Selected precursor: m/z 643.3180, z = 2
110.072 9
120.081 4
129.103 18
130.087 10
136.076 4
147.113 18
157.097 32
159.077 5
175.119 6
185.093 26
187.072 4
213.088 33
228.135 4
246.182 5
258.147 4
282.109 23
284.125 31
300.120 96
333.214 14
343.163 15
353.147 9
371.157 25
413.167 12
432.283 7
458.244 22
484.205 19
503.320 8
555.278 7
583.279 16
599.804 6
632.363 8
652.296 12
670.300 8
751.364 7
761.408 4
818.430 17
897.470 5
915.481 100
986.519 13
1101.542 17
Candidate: SPDAPGEEAVSVK (very high)
Modifications: none | Calculated mass: 1284.6198 Da | Precursor error: +1.3 ppm | Bonds covered: 12 of 12 | Taxon: Triticum aestivum | Precursor neutral mass: 1284.621 Da
Ions assigned:
  129.10 y1-H2O
  130.09 y1-NH3
  147.11 y1
  157.10 a2
  159.08 DA-CO internal
  185.09 b2
  187.07 DA internal
  213.09 PD internal
  246.18 y2
  258.15 AVS internal
  282.11 b3-H2O
  284.13 PDA internal
  300.12 b3
  333.21 y3
  343.16 a4
  353.15 b4-H2O
  371.16 b4
  413.17 PGEE internal
  432.28 y4
  458.24 y9(2+)
  484.21 PGEEA internal
  503.32 y5
  599.80 y12(2+)
  632.36 y6
  761.41 y7
  818.43 y8
  897.47 y9-H2O
  915.48 y9
  986.52 y10
  1101.54 y11

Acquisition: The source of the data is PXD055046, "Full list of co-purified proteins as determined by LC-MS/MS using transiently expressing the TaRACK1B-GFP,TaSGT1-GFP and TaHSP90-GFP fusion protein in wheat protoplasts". Organism(s): Triticum aestivum. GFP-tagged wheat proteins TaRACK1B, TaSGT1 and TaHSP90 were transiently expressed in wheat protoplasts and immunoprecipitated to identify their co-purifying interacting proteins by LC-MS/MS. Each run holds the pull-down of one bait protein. Sample conditions: material: protoplasts; genotype: transient expression of TaSGT1-GFP; treatment: bait TaSGT1-GFP; time: 16 h after transfection; extract: immunoprecipitation eluate. Enzyme: trypsin. The method of fragmentation was HCD.